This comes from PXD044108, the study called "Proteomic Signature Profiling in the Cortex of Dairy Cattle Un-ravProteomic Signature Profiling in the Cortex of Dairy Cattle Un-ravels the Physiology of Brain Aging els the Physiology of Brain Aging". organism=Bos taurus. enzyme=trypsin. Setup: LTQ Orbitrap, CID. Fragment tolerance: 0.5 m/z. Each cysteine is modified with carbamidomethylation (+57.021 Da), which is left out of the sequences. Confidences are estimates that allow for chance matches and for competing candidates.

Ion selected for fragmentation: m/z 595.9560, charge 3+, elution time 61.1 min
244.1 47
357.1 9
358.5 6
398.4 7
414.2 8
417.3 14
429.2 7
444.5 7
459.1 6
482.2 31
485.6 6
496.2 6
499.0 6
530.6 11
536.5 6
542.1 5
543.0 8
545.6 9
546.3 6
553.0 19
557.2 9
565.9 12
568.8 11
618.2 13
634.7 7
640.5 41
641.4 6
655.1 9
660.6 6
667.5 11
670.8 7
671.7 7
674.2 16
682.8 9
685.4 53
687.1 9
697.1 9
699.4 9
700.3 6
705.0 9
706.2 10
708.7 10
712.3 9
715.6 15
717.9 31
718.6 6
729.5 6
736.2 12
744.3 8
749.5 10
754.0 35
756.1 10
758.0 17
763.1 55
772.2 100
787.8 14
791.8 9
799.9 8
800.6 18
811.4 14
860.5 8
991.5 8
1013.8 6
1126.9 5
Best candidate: VSETPGQTEQKEDLPQ [99%]
PTMs: none
Calculated mass: 1784.8428 Da
Mass error: +1.9 ppm
Matched intensity: 37%
Bonds covered: 6 of 15
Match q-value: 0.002
Protein: Glycophorin B (gypb, D5MTL9)
Residues: 71-86
Protein's organism: Bos taurus
Observed mass: 1784.846 Da
Order not shown by the fragments: V1-E3, P5-Q7, T8-Q10, K11-D13, P15-Q16
Peaks accounted for:
244.1 47 y2
357.1 9 y3
358.5 6 unassigned
398.4 7 unassigned
414.2 8 unassigned
417.3 14 b4
429.2 7 unassigned
444.5 7 unassigned
459.1 6 unassigned
482.2 31 unassigned
485.6 6 unassigned
496.2 6 unassigned
499.0 6 unassigned
530.6 11 unassigned
536.5 6 unassigned
542.1 5 unassigned
543.0 8 unassigned
545.6 9 unassigned
546.3 6 unassigned
553.0 19 unassigned
557.2 9 unassigned
565.9 12 unassigned
568.8 11 unassigned
618.2 13 unassigned
634.7 7 unassigned
640.5 41 unassigned
641.4 6 unassigned
655.1 9 unassigned
660.6 6 unassigned
667.5 11 unassigned
670.8 7 unassigned
671.7 7 unassigned
674.2 16 unassigned
682.8 9 unassigned
685.4 53 y12++
687.1 9 unassigned
697.1 9 unassigned
699.4 9 b7
700.3 6 unassigned
705.0 9 unassigned
706.2 10 unassigned
708.7 10 unassigned
712.3 9 unassigned
715.6 15 b13++
717.9 31 unassigned
718.6 6 unassigned
729.5 6 y6
736.2 12 y13++
744.3 8 unassigned
749.5 10 unassigned
754.0 35 unassigned
756.1 10 unassigned
758.0 17 unassigned
763.1 55 b14-H2O++
772.2 100 b14++
787.8 14 unassigned
791.8 9 unassigned
799.9 8 unassigned
800.6 18 b8 or y14++
811.4 14 unassigned
860.5 8 unassigned
991.5 8 unassigned
1013.8 6 unassigned
1126.9 5 unassigned